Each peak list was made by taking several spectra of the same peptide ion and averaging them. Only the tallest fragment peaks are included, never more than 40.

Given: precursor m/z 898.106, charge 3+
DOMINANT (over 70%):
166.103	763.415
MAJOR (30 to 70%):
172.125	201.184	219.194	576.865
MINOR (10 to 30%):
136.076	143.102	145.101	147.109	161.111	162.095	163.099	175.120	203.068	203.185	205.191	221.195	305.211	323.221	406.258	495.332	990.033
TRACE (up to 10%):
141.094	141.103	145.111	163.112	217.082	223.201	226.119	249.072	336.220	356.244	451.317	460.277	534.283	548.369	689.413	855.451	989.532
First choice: [+304.2054]-TLSGGK[+304.2054]PQVEGAEDYTDSDD
Estimated probability: 0.90
Molecular formula: C99[13C]14H178N28[15N]2O45 | Calculated mass: 2691.2973 Da | Share of listed intensity explained: 17% | Bond coverage: 5 of 19 | Protein match: Macrodomain Ori protein (maoP, P0ADN2) | Taxon: Escherichia coli | Order not shown by the fragments: L2-K6, P7-Q8, V9-D14, Y15-S18
Assigned peaks: 136.076 -> immonium Y; 249.072 -> y2; 305.211 -> tag ion; 406.258 -> b1; 576.865 -> b6^2+; 689.413 -> b8^2+; 989.532 -> b14^2+; 990.033 -> b14^2+ isotope

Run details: Sample from Escherichia coli. Fragmented using HCD.